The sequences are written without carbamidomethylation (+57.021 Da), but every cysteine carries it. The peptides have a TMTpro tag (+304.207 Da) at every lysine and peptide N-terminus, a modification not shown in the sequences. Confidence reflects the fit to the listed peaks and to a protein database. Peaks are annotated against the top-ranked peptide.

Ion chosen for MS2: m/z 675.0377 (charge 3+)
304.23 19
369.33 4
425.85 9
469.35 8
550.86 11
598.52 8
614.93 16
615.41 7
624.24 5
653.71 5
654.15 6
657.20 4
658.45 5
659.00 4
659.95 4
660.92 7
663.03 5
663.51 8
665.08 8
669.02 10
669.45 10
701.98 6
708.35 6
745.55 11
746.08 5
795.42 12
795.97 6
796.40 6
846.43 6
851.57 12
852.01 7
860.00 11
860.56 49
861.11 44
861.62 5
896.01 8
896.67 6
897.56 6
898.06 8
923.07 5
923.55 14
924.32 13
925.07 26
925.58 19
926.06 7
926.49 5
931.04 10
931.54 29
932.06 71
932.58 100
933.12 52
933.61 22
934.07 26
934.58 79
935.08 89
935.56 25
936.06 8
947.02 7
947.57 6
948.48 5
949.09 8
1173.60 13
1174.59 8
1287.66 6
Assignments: 304.23 = y(2), 708.35 = y(6), 795.42 = y(7), 923.55 = y(8), 1173.60 = y(10), 369.33 = b(1)²⁺, 425.85 = b(2)²⁺, 469.35 = b(3)²⁺, 550.86 = b(4)²⁺, 614.93 = b(5)²⁺, 658.45 = b(6)²⁺, 701.98 = b(7)²⁺, 745.55 = b(8)²⁺, 795.97 = b(9)²⁺, 860.56 = b(10)²⁺, 925.07 = b(11)²⁺, 851.57 = b(10)-H2O²⁺, 669.45 = precursor-H2O³⁺, 1174.59 = y(10) isotope
Peptide: KISYQSSSTEER [0.99]
Modifications: only the fixed ones
Elemental formula: C74[13C]14H145N19[15N]4O30
Monoisotopic mass: 2022.0879 Da
Precursor error: +1.7 ppm
Explained intensity: 24%
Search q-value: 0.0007
Precursor neutral mass: 2022.091 Da
Termini: one end was not made by the enzyme
Residues the ladder does not order: none

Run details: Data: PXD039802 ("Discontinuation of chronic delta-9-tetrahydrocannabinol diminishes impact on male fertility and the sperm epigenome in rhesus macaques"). Sampled organism(s): Macaca mulatta. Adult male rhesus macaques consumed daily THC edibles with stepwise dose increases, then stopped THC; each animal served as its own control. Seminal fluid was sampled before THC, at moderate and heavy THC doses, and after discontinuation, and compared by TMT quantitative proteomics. Seminal fluid proteins digested on S-Trap micro with trypsin, labelled with TMTpro 18-plex in two plexes with pooled references; 2D reversed-phase fractionation (20 fractions), 140-min LC, Orbitrap Fusion SPS-MS3. Recorded for this sample: run type: fraction series; material: seminal fluid; mixed conditions: pre-THC, moderate THC, heavy THC and post-discontinuation samples plus pooled reference. The proteins underwent trypsin digestion. Instrument | Orbitrap Fusion. MS2 resolution: low (0.5 m/z tolerance).